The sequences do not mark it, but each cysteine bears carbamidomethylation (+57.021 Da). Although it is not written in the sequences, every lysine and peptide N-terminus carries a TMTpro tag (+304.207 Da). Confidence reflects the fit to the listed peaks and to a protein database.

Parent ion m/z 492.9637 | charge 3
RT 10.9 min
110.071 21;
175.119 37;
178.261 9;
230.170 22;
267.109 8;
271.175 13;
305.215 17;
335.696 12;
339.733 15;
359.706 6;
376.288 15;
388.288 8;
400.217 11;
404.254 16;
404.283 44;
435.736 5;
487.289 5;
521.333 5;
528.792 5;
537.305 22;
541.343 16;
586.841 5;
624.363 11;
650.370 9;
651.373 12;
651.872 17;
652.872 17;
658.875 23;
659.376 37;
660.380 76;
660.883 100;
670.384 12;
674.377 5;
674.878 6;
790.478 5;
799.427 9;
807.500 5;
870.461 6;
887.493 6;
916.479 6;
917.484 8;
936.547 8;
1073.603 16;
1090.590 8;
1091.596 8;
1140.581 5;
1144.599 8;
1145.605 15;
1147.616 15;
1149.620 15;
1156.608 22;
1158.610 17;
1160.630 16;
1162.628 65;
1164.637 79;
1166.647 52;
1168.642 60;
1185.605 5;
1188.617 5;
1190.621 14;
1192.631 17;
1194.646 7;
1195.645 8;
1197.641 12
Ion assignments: y1 +R at 175.119 | y3++ +AK at 339.733 | y4 +E at 807.500 | y4++ at 404.254 | y5 +E at 936.547 | y6 +H at 1073.603 | y6++ at 537.305 | b1 +V at 404.283 | b2 +H at 541.343 | b2++ at 271.175 | b3 +E at 670.384 | b3++ at 335.696 | b4 +E at 799.427 | b4++ at 400.217 | b5 +A at 870.461 | b5++ at 435.736 | y4-NH3 at 790.478 | y6-NH3++ at 528.792 | a1 at 376.288 | p-NH3+++ at 487.289 | imm(H) at 110.071 | whole tag at 305.215
First choice: VHEEAKR
Estimated confidence: confident
Modifications: only the fixed ones | Formula: C52[13C]14H111N15[15N]4O18 | Calculated mass: 1475.8706 Da | Precursor error: -0.9 ppm | Matched intensity: 27% | Bonds covered: 6 of 6 | From protein: Laminin subunit gamma-1 (Lamc1, P02468) | Position in protein: 1251-1257 | Order not fixed by the main ion series: none

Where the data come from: Species: Mus musculus. The sample: material: heart. Enzyme: trypsin. Setup: Orbitrap Fusion Lumos, HCD.